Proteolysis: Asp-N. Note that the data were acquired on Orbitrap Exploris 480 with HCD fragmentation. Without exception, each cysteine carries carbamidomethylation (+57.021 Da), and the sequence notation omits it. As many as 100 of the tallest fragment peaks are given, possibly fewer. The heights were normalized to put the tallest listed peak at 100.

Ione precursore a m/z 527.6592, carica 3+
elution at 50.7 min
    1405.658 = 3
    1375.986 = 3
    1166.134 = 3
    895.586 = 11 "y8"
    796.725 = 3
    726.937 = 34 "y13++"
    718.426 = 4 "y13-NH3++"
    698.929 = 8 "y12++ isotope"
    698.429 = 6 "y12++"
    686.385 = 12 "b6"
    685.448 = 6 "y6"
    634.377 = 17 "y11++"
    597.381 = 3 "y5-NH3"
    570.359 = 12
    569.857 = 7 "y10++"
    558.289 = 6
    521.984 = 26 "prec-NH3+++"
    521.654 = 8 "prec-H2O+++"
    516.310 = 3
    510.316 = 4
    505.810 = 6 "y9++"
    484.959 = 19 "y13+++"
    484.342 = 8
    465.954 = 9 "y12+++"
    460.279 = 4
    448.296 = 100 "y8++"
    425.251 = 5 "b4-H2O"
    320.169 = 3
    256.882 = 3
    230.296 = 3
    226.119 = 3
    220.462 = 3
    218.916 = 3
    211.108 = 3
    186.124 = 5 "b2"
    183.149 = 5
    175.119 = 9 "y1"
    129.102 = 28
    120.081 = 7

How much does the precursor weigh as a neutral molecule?
The neutral mass is 1579.956 Da, from (m/z − 1.00728) × 3.

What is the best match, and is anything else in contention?
KGKEKDPLAALRVR (secure, 99%)